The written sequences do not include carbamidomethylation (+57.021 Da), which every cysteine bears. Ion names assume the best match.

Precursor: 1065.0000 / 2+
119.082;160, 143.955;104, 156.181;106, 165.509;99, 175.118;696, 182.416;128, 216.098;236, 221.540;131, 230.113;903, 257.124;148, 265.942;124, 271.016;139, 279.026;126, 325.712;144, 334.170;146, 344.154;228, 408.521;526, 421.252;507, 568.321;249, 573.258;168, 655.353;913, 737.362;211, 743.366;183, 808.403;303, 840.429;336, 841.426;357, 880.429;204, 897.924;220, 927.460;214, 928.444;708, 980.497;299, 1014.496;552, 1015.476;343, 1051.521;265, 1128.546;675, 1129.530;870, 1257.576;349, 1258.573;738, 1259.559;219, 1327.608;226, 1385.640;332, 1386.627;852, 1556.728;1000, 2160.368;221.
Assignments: 175.118 (y1) | 421.252 (y3) | 568.321 (y4) | 655.353 (y5) | 840.429 (y7) | 927.460 (y8) | 1014.496 (y9) | 1129.530 (y10) | 1258.573 (y11) | 1386.627 (y12) | 1556.728 (y14) | 230.113 (b2) | 573.258 (b5) | 743.366 (b7) | 897.924 (y16-H2O^2) | 216.098 (int(QS)) | 257.124 (int(QQ)) | 344.154 (int(QSQ)) | 841.426 (y7+i)
Best candidate: TQSQQGLQEN(+0.98)SSGQSFFVR (prob. 0.65); alternatively TQSQQGLQ(+0.98)ENSSGQSFFVR (prob. 0.20); alternatively TQSQQGLQENSSGQ(+0.98)SFFVR (prob. 0.10)
From protein: B-cell receptor CD22 (CD22, P20273)
Protein positions: 715-733
Species: Homo sapiens
Observed mass: 2127.985 Da

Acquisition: Source organism: Homo sapiens. Digest: trypsin. The method of fragmentation was HCD.